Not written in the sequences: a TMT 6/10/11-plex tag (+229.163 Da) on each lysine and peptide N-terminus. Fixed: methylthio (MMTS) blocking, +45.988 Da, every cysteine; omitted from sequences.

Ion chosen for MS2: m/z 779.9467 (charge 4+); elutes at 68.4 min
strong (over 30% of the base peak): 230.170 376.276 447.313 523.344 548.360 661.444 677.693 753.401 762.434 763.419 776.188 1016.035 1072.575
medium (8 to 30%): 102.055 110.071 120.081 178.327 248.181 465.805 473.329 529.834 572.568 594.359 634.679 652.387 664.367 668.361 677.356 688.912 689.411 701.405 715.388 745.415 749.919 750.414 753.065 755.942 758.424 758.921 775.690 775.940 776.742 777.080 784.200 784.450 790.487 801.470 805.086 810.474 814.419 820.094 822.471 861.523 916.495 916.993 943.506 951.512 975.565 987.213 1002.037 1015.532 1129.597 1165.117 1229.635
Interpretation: TKLEQQVDDLEGSLEQ(-17.03)EKK
Confidence: 0.35
Precursor neutral mass: 3115.758 Da
Assigned peaks: 376.276 is y1 +K; 916.495 is y12++; 465.805 is b4++; 529.834 is b5++ +Q; 758.424 is b9++; 951.512 is b13++; 1072.575 is b15++ +LE; 775.690 is p-NH3++++; 102.055 is imm E; 230.170 is tag ion; 758.921 is b9++ iso1; 775.940 is p-NH3++++ iso1; 776.188 is p-NH3++++ iso2; 916.993 is y12++ iso1

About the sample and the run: organism=Mus musculus. Conditions of this sample: strain: C57BL/6J; material: quadriceps muscle; extract: TiO2 phosphopeptide enrichment (acetyl-lysine flow-through); sex: male; mixed groups: young, aged, aged + Corylin, pooled reference. Digest: trypsin. The data come from Orbitrap Fusion Lumos.